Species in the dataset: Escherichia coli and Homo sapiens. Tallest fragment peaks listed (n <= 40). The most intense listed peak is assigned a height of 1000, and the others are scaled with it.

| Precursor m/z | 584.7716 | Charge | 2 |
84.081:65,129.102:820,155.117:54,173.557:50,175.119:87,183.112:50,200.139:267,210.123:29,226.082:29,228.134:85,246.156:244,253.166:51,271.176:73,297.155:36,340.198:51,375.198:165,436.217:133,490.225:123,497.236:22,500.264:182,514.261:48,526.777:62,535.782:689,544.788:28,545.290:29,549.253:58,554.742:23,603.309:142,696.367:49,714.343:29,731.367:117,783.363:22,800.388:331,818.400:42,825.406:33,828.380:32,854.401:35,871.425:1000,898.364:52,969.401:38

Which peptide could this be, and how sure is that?
AKAS(+79.97)QLDEAR, probability 99%

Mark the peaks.
175.119 = y1 | 246.156 = y2 | 375.198 = y3 | 490.225 = y4 | 603.309 = y5 | 731.367 = y6 | 898.364 = y7 | 969.401 = y8 | 549.253 = y9^2 | 200.139 = b2 | 271.176 = b3 | 714.343 = y6-NH3 | 800.388 = y7-H3PO4 | 871.425 = y8-H3PO4 | 436.217 = y8-H3PO4^2 | 500.264 = y9-H3PO4^2 | 183.112 = b2-NH3 | 253.166 = b3-H2O | 340.198 = b4-H3PO4 | 696.367 = b7-H3PO4 | 825.406 = b8-H3PO4 | 535.782 = prec-H3PO4^2 | 84.081 = K-NH3 immonium

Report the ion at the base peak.
m/z 871.425, ion y8-H3PO4, the last 8 residues (ASQLDEAR), charge 1+ after loss of phosphoric acid.

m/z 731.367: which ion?
The ion y6 accounts for m/z 731.367: the last 6 residues (QLDEAR), charge 1+.

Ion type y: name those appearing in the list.
y1, y2, y3, y4, y5, y6, y7, y8 and y9.

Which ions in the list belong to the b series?
b2 and b3.